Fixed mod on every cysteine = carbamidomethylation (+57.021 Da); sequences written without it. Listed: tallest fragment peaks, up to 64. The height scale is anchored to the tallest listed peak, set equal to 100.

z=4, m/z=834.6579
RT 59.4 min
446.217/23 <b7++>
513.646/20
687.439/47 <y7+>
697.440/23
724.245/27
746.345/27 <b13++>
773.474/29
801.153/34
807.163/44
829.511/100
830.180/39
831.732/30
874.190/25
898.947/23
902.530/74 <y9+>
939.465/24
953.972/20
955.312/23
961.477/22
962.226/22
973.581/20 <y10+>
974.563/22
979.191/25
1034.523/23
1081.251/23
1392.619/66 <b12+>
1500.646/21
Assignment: KHFSMM(+15.99)ILSDDAVVCFNSTYASQGLVASIK
Estimated confidence: 30%
Other candidates: KHFSM(+15.99)MILSDDAVVCFNSTYASQGLVASIK [30%]
Same sequence; the site is what is uncertain.
Precursor neutral mass: 3334.602 Da

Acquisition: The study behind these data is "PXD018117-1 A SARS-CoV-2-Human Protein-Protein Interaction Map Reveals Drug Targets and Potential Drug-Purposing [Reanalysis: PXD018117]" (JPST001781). Protein cleavage by trypsin. Note that the instrument was Q Exactive Plus.